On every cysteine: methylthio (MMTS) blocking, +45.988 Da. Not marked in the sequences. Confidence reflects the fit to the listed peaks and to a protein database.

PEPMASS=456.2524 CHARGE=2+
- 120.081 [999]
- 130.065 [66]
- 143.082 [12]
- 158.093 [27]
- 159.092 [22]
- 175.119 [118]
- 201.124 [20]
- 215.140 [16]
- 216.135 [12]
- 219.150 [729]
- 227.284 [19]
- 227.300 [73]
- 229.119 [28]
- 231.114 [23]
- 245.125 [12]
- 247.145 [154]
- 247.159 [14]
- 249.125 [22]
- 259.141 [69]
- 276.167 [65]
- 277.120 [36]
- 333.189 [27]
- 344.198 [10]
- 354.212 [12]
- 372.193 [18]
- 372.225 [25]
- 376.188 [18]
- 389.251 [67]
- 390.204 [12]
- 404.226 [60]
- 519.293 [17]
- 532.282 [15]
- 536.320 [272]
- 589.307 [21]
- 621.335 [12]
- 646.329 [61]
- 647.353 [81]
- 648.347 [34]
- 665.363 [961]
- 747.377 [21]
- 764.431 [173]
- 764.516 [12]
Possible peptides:
1) FVEFLTR | very strong
PTMs: none | Calculated monoisotopic mass: 910.4913 Da | Precursor mass error: -1.1 ppm | Matched intensity: 89% | Bonds covered: 6 of 6 | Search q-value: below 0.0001 | Residues whose order the peaks leave open: none
Peak assignments: 120.081: imm(F), 158.093: y1-NH3, 175.119: y1, 201.124: VE-CO internal, 215.140: LT internal, 219.150: a2, 229.119: VE internal, 247.145: b2, 249.125: EF-CO internal, 259.141: y2-NH3, 276.167: y2, 277.120: EF internal, 333.189: y5^2+, 372.193: EFL-H2O internal, 372.225: y3-NH3, 376.188: b3, 389.251: y3, 390.204: EFL internal, 519.293: y4-NH3, 536.320: y4, 647.353: y5-H2O, 665.363: y5, 764.431: y6

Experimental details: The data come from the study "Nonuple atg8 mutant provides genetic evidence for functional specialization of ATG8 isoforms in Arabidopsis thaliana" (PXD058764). Organism of origin: Arabidopsis thaliana. Sample details: strain: Col-0; material: seedlings, 7-day-old; extract: streptavidin pull-down of biotinylated proteins, on-bead trypsin digest. The proteins were cleaved with trypsin. Peptides were fragmented with HCD and the spectra were recorded on Orbitrap Exploris 480.